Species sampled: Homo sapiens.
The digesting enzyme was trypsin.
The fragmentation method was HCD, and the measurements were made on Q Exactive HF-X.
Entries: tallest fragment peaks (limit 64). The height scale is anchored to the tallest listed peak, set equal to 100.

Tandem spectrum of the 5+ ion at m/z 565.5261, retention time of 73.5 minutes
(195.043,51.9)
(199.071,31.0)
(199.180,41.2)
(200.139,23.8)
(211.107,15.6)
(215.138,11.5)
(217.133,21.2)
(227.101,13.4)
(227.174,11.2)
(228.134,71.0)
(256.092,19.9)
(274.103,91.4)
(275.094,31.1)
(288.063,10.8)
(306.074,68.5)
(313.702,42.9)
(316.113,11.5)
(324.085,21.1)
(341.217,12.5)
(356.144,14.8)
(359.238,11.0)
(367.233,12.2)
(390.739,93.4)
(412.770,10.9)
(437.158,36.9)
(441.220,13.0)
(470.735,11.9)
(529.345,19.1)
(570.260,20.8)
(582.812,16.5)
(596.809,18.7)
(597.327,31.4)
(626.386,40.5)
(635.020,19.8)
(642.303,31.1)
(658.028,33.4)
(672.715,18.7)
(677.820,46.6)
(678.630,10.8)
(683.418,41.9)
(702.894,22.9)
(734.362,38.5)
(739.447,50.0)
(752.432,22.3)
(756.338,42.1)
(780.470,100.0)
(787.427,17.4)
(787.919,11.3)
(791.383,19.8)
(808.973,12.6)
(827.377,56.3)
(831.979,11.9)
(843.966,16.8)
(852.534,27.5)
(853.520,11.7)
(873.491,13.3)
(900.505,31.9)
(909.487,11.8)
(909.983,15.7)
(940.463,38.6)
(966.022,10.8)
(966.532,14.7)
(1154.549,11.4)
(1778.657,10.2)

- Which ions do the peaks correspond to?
  199.180 = a2, 227.174 = b2, 313.702 = y6 2+, 356.144 = int(PEE), 359.238 = y3, 390.739 = y8 2+, 529.345 = y5, 658.028 = y18 3+, 683.418 = y7, 702.894 = y13 2+, 739.447 = b7, 752.432 = y14 2+, 780.470 = y8, 808.973 = y15 2+, 831.979 = b15 2+, 852.534 = b8, 873.491 = y16 2+, 900.505 = b16 2+

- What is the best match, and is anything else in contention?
  ILGRELGLPEELVSRHPFPGPGLAIR [secure]
Probable second peptide in the scan: INLAEDVLAWEHER, 3+, precursor 565.62. Ions: 228.134 = b2, 341.217 = b3, 441.220 = y3, 570.260 = y4, 756.338 = y5, 827.377 = y6, 940.463 = y7, 1154.549 = y9